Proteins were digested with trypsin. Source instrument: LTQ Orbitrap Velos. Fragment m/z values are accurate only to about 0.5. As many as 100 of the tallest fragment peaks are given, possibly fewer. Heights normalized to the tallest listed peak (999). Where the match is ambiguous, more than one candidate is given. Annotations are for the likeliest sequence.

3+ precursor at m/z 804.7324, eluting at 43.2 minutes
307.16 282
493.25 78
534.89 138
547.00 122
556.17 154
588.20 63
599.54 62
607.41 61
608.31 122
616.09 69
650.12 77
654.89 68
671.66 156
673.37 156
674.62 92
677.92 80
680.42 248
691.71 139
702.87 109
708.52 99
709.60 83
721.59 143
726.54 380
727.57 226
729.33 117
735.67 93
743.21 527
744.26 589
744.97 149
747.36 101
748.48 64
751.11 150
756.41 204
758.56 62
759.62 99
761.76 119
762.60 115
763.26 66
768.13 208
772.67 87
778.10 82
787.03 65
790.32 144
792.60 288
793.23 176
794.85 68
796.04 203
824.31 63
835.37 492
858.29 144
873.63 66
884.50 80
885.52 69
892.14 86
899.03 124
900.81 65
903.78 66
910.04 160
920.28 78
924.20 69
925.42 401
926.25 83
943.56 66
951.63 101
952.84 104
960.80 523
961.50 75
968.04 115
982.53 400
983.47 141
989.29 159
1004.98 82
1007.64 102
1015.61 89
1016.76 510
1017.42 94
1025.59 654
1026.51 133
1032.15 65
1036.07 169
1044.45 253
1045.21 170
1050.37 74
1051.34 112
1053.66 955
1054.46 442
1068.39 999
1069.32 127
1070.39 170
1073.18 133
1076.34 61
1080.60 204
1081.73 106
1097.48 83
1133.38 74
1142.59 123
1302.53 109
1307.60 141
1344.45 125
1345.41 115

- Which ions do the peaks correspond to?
  y2 (307.16); y4 (493.25); y6 (743.21); y7 (858.29); y9 (1068.39); y10²⁺ (608.31); y11 (1302.53); y12²⁺ (680.42); y13²⁺ (744.26); y16²⁺ (899.03); y18²⁺ (1025.59); b8 (925.42); b12 (1344.45); b13²⁺ (721.59); b14²⁺ (778.10); b15²⁺ (835.37); b16²⁺ (903.78); b17²⁺ (960.80); b18²⁺ (989.29); b20²⁺ (1133.38); b17-H2O²⁺ (951.63); y9²⁺ or y14³⁺ (534.89); b19²⁺ or b9 (1053.66); b8 13C (926.25); y9 13C (1069.32); b12 13C (1345.41)

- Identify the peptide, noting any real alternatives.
  SFQPRPPDKGSFPLDHLGEC(cam)K
Confidence: high

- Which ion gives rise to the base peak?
  Ion y9 is the peak at m/z 1068.39: the last 9 residues (PLDHLGECK), charge 1+.

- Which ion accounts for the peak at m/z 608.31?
  The peak at m/z 608.31 is the ion y10²⁺, which here means the last 10 residues (FPLDHLGECK), charge 2+.

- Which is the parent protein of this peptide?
  Cytochrome c oxidase assembly protein COX19 (COX19, Q49B96), residues 11 to 31.

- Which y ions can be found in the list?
  y2, y4, y6, y7, y9, y10, y11, y12, y13, y16 and y18.